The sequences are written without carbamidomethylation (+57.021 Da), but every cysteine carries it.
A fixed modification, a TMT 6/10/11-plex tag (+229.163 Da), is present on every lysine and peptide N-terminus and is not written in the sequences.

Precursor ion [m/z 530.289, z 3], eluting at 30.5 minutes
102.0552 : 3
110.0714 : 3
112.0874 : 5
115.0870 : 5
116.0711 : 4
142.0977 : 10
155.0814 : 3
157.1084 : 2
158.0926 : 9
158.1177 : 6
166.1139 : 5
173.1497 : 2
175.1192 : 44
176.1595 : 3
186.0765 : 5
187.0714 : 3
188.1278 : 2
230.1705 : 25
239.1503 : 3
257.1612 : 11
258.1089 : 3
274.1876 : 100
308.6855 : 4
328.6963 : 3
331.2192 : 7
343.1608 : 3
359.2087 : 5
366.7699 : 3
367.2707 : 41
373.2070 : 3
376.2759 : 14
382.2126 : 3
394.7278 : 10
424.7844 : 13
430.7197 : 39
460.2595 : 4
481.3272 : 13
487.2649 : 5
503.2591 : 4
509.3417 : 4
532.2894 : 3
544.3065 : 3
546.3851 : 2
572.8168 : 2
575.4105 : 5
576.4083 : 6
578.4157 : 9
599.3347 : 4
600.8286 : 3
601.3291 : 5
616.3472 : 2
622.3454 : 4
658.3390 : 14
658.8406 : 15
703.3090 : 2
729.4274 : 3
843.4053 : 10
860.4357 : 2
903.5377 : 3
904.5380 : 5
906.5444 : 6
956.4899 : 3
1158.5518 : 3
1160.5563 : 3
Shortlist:
1) TEREDILGGDVR (prob. 99%)
Modifications: only the fixed ones; Chemical formula: C63[13C]4H114N19[15N]O24; Intensity explained: 59%; Cleavages seen: 10 of 11; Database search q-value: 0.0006; Protein's organism: Mus musculus; Order taken from the database: none
Peak labels:
102.0552 : 3 (imm. E)
110.0714 : 3 (n/a)
112.0874 : 5 (imm. R-NH3)
115.0870 : 5 (n/a)
116.0711 : 4 (n/a)
142.0977 : 10 (n/a)
155.0814 : 3 (n/a)
157.1084 : 2 (y1-H2O)
158.0926 : 9 (y1-NH3)
158.1177 : 6 (n/a)
166.1139 : 5 (n/a)
173.1497 : 2 (n/a)
175.1192 : 44 (y1)
176.1595 : 3 (n/a)
186.0765 : 5 (n/a)
187.0714 : 3 (n/a)
188.1278 : 2 (n/a)
230.1705 : 25 (tag ion)
239.1503 : 3 (n/a)
257.1612 : 11 (y2-NH3)
258.1089 : 3 (n/a)
274.1876 : 100 (y2)
308.6855 : 4 (b3++)
328.6963 : 3 (n/a)
331.2192 : 7 (b1)
343.1608 : 3 (int(LGGD))
359.2087 : 5 (n/a)
366.7699 : 3 (n/a)
367.2707 : 41 (n/a)
373.2070 : 3 (b4++)
376.2759 : 14 (n/a)
382.2126 : 3 (n/a)
394.7278 : 10 (n/a)
424.7844 : 13 (n/a)
430.7197 : 39 (b5++)
460.2595 : 4 (b2)
481.3272 : 13 (n/a)
487.2649 : 5 (b6++)
503.2591 : 4 (y5)
509.3417 : 4 (n/a)
532.2894 : 3 (n/a)
544.3065 : 3 (n/a)
546.3851 : 2 (n/a)
572.8168 : 2 (n/a)
575.4105 : 5 (n/a)
576.4083 : 6 (n/a)
578.4157 : 9 (n/a)
599.3347 : 4 (b3-NH3)
600.8286 : 3 (b9++)
601.3291 : 5 (n/a)
616.3472 : 2 (y6)
622.3454 : 4 (n/a)
658.3390 : 14 (b10++)
658.8406 : 15 (b10++ 13C)
703.3090 : 2 (n/a)
729.4274 : 3 (y7)
843.4053 : 10 (b5-NH3)
860.4357 : 2 (b5)
903.5377 : 3 (n/a)
904.5380 : 5 (n/a)
906.5444 : 6 (n/a)
956.4899 : 3 (b6-NH3)
1158.5518 : 3 (n/a)
1160.5563 : 3 (n/a)

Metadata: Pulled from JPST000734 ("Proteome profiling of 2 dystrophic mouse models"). The sample material stems from Mus musculus. Experimental condition: strain: C57BL/6 background; material: tibialis anterior muscle; health: mixed: healthy and Duchenne muscular dystrophy models; time: 16 weeks of age; multiplexed genotypes: wild type, mdx, mdx52 (3 mice each); fraction: IEF fraction 31. Proteolysis: trypsin. Data were collected with HCD fragmentation on Q Exactive.